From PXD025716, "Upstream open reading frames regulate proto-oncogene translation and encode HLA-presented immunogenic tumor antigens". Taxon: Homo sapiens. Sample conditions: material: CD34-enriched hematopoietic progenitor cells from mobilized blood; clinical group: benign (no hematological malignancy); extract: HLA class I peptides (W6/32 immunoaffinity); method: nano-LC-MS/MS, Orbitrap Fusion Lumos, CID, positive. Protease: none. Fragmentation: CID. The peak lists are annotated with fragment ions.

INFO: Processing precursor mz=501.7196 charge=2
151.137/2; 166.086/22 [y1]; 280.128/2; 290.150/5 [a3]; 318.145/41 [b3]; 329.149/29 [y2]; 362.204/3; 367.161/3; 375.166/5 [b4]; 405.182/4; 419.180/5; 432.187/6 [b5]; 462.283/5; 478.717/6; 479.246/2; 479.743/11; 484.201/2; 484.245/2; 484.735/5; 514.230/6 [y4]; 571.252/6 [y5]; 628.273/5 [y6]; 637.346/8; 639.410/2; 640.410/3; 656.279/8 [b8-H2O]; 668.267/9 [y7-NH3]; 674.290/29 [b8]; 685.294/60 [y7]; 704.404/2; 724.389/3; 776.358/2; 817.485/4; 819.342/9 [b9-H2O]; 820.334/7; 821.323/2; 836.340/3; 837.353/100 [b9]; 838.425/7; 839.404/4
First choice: GPYGGGGQYF
Est. probability: 0.99
Mods: none | Formula: C47H59N11O14 | Mass error: +0.4 ppm | Share of listed intensity explained: 78% | Cleavages seen: 6 of 9 | Precursor neutral mass: 1001.425 Da